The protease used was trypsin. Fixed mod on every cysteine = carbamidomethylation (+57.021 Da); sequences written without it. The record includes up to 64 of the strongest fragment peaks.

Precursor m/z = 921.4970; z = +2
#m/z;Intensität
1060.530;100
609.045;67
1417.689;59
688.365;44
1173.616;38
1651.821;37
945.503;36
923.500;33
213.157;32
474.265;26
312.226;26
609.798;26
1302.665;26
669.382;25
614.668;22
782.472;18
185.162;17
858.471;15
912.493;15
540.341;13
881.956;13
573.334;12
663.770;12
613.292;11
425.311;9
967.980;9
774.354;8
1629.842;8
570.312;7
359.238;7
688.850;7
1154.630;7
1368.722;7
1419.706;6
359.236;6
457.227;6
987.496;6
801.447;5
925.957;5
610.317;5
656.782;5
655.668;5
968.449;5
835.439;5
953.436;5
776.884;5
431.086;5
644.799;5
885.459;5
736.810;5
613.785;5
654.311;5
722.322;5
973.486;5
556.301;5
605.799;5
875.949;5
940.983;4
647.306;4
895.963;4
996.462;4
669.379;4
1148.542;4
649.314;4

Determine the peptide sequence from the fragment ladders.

Precursor m/z 921.4970 at 2+ works out to 1840.979 Da neutral mass.

Start at 19.018 (water plus a proton) and follow the y series from the C-terminus:
y 359.238: +340.220 = a gap that this step does not resolve
y 474.265: +115.027 = D
y 573.334: +99.069 = V
y 688.365: +115.031 = D
y 801.447: +113.082 = L/I
y 858.471: +57.024 = G
y 945.503: +87.032 = S
y 1060.530: +115.027 = D
y 1173.616: +113.086 = L/I
y 1302.665: +129.049 = E
y 1417.689: +115.024 = D
y 1629.842: +212.153 = tentatively L/I + V, order unknown
From: last y ion; to: whole peptide (MH+); difference: 212.14 = tentatively L/I + V, order unknown

Here is the b series, read from the N-terminus and starting from a proton (1.007):
b2 213.157: +212.150 = tentatively L/I + V, order unknown
b3 312.226: +99.069 = V
b4 425.311: +113.085 = L/I
b5 540.341: +115.030 = D
b6 669.382: +129.041 = E
b7 782.472: +113.090 = L/I
b 1154.630: +372.158 = maybe W + W
b 1368.722: +214.092 = tentatively D + V, order unknown

Partial sequence: (212.150 Da)VLDELDSGLDVD(340.220 Da). Read L as L or I.

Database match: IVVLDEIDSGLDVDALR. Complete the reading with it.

212.150 Da is IV, whose residues add up to 212.152.
340.220 Da is ALR, whose residues add up to 340.222.
Peptide mass: 1840.978 Da (calculated).

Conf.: 99%
Fragment annotation:
359.238  y3 +ALR
474.265  y4 +D
573.334  y5 +V
688.365  y6 +D
801.447  y7 +L
858.471  y8 +G
945.503  y9 +S
1060.530  y10 +D
1173.616  y11 +I
1302.665  y12 +E
1417.689  y13 +D
1629.842  y15 +VL
213.157  b2 +IV
312.226  b3 +V
425.311  b4 +L
540.341  b5 +D
669.382  b6 +E
782.472  b7 +I
1154.630  b11
1368.722  b13 +DV
556.301  y5-NH3
185.162  a2
912.493  precursor-H2O^2
457.227  internal VLDE